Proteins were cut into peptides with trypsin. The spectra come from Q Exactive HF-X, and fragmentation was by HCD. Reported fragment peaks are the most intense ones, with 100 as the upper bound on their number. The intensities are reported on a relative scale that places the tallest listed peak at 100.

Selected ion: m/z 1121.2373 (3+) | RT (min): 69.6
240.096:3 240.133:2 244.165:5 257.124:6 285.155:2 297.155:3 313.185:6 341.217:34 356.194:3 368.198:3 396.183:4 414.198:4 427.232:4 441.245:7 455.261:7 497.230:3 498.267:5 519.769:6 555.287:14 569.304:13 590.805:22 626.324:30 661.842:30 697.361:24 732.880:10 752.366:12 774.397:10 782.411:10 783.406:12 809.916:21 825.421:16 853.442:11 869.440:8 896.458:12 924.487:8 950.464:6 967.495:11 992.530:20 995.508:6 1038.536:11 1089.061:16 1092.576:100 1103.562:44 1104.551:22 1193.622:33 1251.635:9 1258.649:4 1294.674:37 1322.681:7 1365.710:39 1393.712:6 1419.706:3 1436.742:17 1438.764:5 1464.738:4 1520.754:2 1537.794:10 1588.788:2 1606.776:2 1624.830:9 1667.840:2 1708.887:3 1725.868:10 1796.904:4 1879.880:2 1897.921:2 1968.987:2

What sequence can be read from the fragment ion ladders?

The precursor sits at m/z 1121.2373 with charge 3+, so the neutral mass is 3360.690 Da.

y-ion ladder, read starting at the C-terminus, from H2O plus a proton (19.018):
y2 244.165: +225.147 = a gap that could be K + P
y3 341.217: +97.052 = P
y4 455.261: +114.044 = N
y? 782.411: +327.150 = an unread stretch
y? 853.442: +71.031 = A
y? 924.487: +71.045 = A
y? 1092.576: +168.089 = a gap that could be A + P
y? 1193.622: +101.046 = T
y? 1294.674: +101.052 = T
y? 1365.710: +71.036 = A
y? 1436.742: +71.032 = A
y? 1537.794: +101.052 = T
y? 1624.830: +87.036 = S
y? 1725.868: +101.038 = T
y? 1796.904: +71.036 = A
y? 1968.987: +172.083 = a gap that could be A + T
Spacing between the final y ion and MH+: 1392.71 = an unread stretch

b series from the N-terminal end, starting value H+ (1.007):
b? 313.185: +312.178 = an unread stretch
b? 441.245: +128.060 = Q
b? 569.304: +128.059 = Q
b? 825.421: +256.117 = perhaps Q + Q
b? 896.458: +71.037 = A
b? 967.495: +71.037 = A
b? 1038.536: +71.041 = A
b? 1251.635: +213.099 = a gap that could be N + V
b? 1322.681: +71.046 = A
b? 1393.712: +71.031 = A
b? 1464.738: +71.026 = A

From b 1464.738, y 1796.904 and the neutral mass: 101.06 = T

Together the steps give {312.178}QQ{256.117}AAA{213.099}AAATATSTAATT{168.089}AA{327.150}NP{225.147}, with each open stretch written as its mass.

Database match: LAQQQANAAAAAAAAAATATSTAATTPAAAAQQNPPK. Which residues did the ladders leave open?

- LAQ: calculated 312.180, observed 312.178
- ANA: calculated 256.117, observed 256.117
- AAA: calculated 213.111, observed 213.099
- PA: calculated 168.090, observed 168.089
- AQQ: calculated 327.154, observed 327.150
- PK: calculated 225.148, observed 225.147
Its calculated mass is 3360.702 Da, and the precursor gives 3360.690.

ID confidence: 99%
Identified fragments:
244.17	y2 +PK
341.22	y3 +P
455.26	y4 +N
356.19	y6++ +QQ
782.41	y7 +A
853.44	y8 +A
427.23	y8++
924.49	y9 +A
498.27	y10++ +A
1092.58	y11 +P
1193.62	y12 +T
1294.67	y13 +T
1365.71	y14 +A
1436.74	y15 +A
1537.79	y16 +T
1624.83	y17 +S
1725.87	y18 +T
1796.90	y19 +A
1968.99	y21 +AT
313.19	b3 +LAQ
441.25	b4 +Q
569.30	b5 +Q
825.42	b8 +ANA
896.46	b9 +A
967.50	b10 +A
1038.54	b11 +A
1251.64	b14 +AAA
1322.68	b15 +A
1393.71	b16 +A
1464.74	b17 +A
1419.71	y15-NH3
1520.75	y16-NH3
950.46	b10-NH3
240.13	int(PAA)
257.12	int(QQ)
285.16	int(AAAA)